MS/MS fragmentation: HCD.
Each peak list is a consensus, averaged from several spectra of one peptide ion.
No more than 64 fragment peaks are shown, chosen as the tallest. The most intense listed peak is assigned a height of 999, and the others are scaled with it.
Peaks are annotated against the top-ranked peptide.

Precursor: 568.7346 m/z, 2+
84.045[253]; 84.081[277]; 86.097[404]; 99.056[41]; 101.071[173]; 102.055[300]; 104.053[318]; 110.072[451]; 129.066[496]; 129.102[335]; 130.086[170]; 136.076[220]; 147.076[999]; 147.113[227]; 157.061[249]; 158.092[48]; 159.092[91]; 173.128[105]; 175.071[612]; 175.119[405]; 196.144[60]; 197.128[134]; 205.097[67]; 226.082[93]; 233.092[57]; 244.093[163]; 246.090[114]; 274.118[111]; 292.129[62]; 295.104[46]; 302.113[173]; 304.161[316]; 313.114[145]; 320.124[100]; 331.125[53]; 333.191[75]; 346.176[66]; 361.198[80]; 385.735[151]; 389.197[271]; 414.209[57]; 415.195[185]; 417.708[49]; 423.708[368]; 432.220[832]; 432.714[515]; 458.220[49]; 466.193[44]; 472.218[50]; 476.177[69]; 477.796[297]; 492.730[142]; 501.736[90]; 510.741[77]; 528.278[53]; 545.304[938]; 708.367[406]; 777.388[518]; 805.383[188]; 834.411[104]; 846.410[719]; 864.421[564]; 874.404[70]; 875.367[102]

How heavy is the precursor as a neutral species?
That works out to 1135.455 Da: (m/z − 1.00728) × 2.

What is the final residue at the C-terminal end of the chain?
Arginine, R.

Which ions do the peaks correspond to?
- 175.119: y1 +R
- 304.161: y2 +E
- 432.220: y3 +Q
- 545.304: y4 +L
- 708.367: y5 +Y
- 875.367: y6 +S(+79.97)
- 175.071: b2 +SS
- 158.092: y1-17
- 414.209: y3-18
- 415.195: y3-17
- 528.278: y4-17
- 346.176: y5-17^2
- 777.388: y6-98
- 389.197: y6-98^2
- 864.421: y7-98
- 432.714: y7-98^2
- 157.061: b2-18
- 244.093: b3-18
- 331.125: b4-98
- 147.076: a2
- 84.045: imm E-18
- 86.097: imm L/I
- 101.071: imm Q
- 102.055: imm E
- 136.076: imm Y

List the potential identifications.
1. SSSS(+79.97)YLQER: 0.98